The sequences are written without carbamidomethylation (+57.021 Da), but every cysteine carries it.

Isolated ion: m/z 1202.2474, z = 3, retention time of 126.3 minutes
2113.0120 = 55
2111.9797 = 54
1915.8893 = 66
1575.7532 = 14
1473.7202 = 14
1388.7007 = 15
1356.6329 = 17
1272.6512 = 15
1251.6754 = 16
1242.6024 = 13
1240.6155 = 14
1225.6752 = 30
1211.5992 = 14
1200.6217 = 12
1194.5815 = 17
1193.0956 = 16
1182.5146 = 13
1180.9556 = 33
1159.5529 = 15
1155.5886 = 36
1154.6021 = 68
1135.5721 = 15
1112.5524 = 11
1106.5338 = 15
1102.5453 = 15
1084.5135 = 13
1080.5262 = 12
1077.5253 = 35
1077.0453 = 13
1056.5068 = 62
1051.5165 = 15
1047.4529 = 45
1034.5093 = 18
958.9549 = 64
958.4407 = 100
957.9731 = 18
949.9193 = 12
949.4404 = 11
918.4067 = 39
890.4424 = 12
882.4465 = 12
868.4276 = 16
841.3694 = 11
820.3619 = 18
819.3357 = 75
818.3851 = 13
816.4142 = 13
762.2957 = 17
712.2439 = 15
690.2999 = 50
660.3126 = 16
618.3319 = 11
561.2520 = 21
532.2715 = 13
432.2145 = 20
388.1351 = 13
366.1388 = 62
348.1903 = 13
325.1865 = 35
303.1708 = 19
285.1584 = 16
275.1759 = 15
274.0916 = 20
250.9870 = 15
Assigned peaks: y5 (660.3126) | y10 (1154.6021) | y12 (1356.6329) | y17^2 (958.4407) | y19 (2111.9797) | y19^2 (1056.5068) | b2 (303.1708) | b3 (432.2145) | b4 (561.2520) | b5 (690.2999) | b6 (819.3357) | b7 (918.4067) | b8 (1047.4529) | b16 (1915.8893) | y17-H2O^2 (949.4404) | y17-NH3^2 (949.9193) | b2-H2O (285.1584) | a2 (275.1759) | FIS internal (348.1903) | EEE internal (388.1351)
Ranking:
  [+42.0106]-IFEEEEVEFISVPVPEFADSDPANIVHDFNK	40%
Observed mass: 3603.720 Da

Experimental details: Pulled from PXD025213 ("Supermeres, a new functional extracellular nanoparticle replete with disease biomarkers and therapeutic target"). The sample material stems from Homo sapiens. Peptides were produced with trypsin as the protease. Peptides were fragmented with HCD and the spectra were recorded on Q Exactive Plus.